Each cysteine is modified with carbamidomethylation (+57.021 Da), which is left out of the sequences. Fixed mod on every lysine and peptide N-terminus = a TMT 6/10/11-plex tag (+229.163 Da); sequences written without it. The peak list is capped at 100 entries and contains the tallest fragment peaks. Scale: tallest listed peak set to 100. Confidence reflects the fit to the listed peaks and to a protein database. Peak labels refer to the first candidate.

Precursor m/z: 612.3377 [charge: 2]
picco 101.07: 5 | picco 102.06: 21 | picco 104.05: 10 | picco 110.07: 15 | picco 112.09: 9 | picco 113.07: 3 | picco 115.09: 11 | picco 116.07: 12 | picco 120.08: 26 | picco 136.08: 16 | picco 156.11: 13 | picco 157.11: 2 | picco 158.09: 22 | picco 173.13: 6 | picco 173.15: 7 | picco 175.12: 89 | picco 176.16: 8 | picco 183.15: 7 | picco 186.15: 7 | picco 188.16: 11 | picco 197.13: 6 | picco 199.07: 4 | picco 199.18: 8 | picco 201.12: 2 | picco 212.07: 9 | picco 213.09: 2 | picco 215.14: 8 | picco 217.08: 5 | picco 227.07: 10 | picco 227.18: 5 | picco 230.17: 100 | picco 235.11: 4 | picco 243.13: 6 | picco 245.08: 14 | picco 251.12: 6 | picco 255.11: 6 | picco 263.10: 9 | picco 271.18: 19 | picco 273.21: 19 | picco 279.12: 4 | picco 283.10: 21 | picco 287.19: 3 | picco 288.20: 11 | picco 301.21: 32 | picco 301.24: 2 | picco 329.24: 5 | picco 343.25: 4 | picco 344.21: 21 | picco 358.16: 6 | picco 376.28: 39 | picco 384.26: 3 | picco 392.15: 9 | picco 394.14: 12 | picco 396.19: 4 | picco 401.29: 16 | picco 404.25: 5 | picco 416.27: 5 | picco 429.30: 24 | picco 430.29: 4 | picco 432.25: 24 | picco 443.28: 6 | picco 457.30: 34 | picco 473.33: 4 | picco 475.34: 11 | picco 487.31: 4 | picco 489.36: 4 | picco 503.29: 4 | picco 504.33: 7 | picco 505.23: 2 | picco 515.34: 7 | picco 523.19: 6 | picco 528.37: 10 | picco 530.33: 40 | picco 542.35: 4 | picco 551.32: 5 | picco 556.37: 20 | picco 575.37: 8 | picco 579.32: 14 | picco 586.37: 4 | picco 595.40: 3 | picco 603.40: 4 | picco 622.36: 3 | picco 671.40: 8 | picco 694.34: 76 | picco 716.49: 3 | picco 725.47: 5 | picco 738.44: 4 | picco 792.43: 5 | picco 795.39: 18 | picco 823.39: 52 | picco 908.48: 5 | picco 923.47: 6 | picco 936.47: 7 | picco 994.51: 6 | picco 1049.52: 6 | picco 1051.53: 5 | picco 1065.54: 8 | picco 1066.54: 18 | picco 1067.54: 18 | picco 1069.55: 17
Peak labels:
175.12 → y1 +R
288.20 → y2 +L
401.29 → y3 +I
530.33 → y4 +E
792.43 → y6 +FD
923.47 → y7 +M
301.21 → b1 +A
432.25 → b2 +M
579.32 → b3 +F
694.34 → b4 +D
823.39 → b5 +E
936.47 → b6 +I
157.11 → y1-H2O
158.09 → y1-NH3
271.18 → y2-NH3
384.26 → y3-NH3
273.21 → a1
404.25 → a2
551.32 → a3
795.39 → a5
908.48 → a6
358.16 → int(DEI)
392.15 → int(FDE)
394.14 → int(MFD)
505.23 → int(FDEI)
523.19 → int(MFDE)
102.06 → Imm-E
104.05 → Imm-M
112.09 → Imm-R-NH3
120.08 → Imm-F
230.17 → whole tag
Peptide: AMFDEILR - secure
Modified residues: only the fixed ones
Bond coverage: 7 of 7
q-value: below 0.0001
Species: Mus musculus

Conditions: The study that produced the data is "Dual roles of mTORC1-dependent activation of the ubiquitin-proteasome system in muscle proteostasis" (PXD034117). Sampled organism(s): Mus musculus. Recorded for this sample: material: skeletal muscle. Protein digestion was performed with trypsin. The spectra were recorded on Q Exactive HF.